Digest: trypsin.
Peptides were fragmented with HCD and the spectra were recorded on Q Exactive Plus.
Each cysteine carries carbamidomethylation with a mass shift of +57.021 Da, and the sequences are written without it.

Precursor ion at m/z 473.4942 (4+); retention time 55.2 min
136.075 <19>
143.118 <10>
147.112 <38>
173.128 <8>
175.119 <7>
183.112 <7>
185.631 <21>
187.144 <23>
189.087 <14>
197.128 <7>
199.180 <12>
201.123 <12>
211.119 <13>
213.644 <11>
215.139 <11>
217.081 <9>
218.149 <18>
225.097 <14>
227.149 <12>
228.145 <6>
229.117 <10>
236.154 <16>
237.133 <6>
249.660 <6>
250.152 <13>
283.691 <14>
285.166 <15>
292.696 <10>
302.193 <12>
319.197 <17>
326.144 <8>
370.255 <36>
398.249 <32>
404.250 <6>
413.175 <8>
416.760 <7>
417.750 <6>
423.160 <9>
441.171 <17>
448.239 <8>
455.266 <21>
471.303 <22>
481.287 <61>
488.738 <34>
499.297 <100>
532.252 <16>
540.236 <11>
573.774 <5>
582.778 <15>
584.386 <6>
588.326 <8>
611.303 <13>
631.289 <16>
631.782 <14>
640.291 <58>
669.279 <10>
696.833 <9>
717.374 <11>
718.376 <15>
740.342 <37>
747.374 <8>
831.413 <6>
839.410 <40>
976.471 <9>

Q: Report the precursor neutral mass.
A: Computed: 1889.948 Da. Method: (m/z − 1.00728) × 4.

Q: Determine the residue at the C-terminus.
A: The residue is lysine (K).

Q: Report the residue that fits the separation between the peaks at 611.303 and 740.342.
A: The gap is 129.039, which matches glutamate (E), residue mass 129.043.

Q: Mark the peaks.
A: immonium Y (136.075), y1+ (147.112), int IT-CO (187.144), int TS (189.087), int IT-H2O (197.128), y2-NH3+ (201.123), b2-NH3+ (211.119), int IT (215.139), int N(deam)T (217.081), y2+ (218.149), int SH (225.097), b2+ (228.145), int IN(deam) (229.117), int HV (237.133), b5++ (250.152), b3+ (285.166), y3+ (319.197), int TSH (326.144), a4+ (370.255), b4+ (398.249), int N(deam)TSH (441.171), y4+ (448.239), a5+ (471.303), b5-H2O+ (481.287), y8++ (488.738), b5+ (499.297), y9++ (532.252), y10-H2O++ (573.774), y10++ (582.778), y5+ (611.303), y11-H2O++ (631.289), y11-NH3++ (631.782), y11++ (640.291), y12++ (696.833), y6+ (740.342), y7+ (839.410), y8+ (976.471)

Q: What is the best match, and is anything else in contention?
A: ARGITIN(deam)TSHVEYETAK (confidence 99%)

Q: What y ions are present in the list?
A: y1, y2, y3, y4, y5, y6, y7, y8, y9, y10, y11 and y12.